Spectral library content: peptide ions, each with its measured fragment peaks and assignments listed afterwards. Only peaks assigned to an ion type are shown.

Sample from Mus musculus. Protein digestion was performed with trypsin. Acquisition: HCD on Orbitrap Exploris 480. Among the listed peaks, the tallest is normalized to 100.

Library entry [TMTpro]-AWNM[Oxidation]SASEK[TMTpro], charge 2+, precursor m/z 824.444
	(917.491,23) b6-CH4SO
	(910.443,19) b5
	(847.453,23) b5-CH4SO M+1
	(846.447,22) b5-CH4SO
	(792.441,33) p-CH4SO++
	(759.416,38) b4-CH4SO
	(738.437,54) y4
	(676.380,58) b3
	(667.399,72) y3
	(648.385,40) a3
	(580.366,30) y2
	(562.333,22) b2
	(534.340,26) a2
	(451.323,70) y1
	(376.254,100) b1
	(348.259,31) a1
	(305.217,75) tag ion
	(159.093,23) imm W
Match probability: 99%

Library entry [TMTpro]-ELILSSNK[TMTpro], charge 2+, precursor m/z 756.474
	(739.434,7) y4
	(660.431,9) b3
	(547.346,83) b2
	(519.351,14) a2
	(451.323,100) y1
	(434.260,92) b1
	(406.265,16) a1
	(305.216,54) tag ion
Match probability: 95%

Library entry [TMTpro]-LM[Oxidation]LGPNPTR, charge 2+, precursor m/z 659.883
	(1025.593,2) b7-H2O
	(882.543,5) b6-CH4SO
	(837.463,10) y8-CH4SO
	(814.491,2) b5-H2O
	(754.425,9) y7
	(735.445,2) b4
	(671.446,5) b4-CH4SO
	(641.340,7) y6
	(627.882,100) p-CH4SO++
	(624.315,2) y6-NH3
	(614.424,3) b3-CH4SO
	(584.319,4) y5
	(567.292,3) y5-NH3
	(565.339,2) b2
	(501.340,5) b2-CH4SO
	(470.239,4) y4-NH3
	(418.301,15) b1
	(390.306,9) a1
	(373.222,5) y3
	(356.196,9) y3-NH3
	(305.216,10) tag ion
	(175.120,13) y1
	(158.093,3) y1-NH3
Match probability: 99%

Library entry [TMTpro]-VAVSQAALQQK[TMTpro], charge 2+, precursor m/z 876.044
	(1347.802,12) y10
	(1276.768,9) y9
	(1177.695,20) y8
	(1172.707,17) b9
	(1090.666,9) y7
	(1044.644,27) b8
	(962.603,17) y6
	(931.561,49) b7
	(891.567,24) y5
	(867.526,8) p-NH3++
	(860.522,40) b6
	(820.527,24) y4
	(789.486,24) b5
	(771.476,9) b5-H2O
	(707.444,26) y3
	(690.414,13) y3-NH3
	(661.424,21) b4
	(579.383,35) y2
	(574.393,41) b3
	(562.357,8) y2-NH3
	(546.398,9) a3
	(475.324,50) b2
	(451.323,100) y1
	(404.285,52) b1
	(376.290,23) a1
	(305.216,42) tag ion
Match probability: 99%

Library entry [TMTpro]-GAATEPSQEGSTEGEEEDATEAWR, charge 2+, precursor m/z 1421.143
	(2090.859,10) y19-NH3
	(1666.696,18) y15
	(1292.553,28) y11
	(1175.591,8) b9
	(1106.485,12) y9
	(918.491,8) b7
	(848.396,16) y7
	(734.406,100) b5
	(733.368,82) y6
	(716.394,7) b5-H2O
	(706.412,16) a5
	(662.329,11) y5
	(605.362,39) b4
	(561.281,8) y4
	(504.313,37) b3
	(433.275,27) b2
	(432.238,22) y3
	(405.281,13) a2
	(362.238,25) b1
	(361.200,7) y2
	(344.174,8) y2-NH3
	(305.217,22) tag ion
	(175.120,29) y1
Match probability: 99%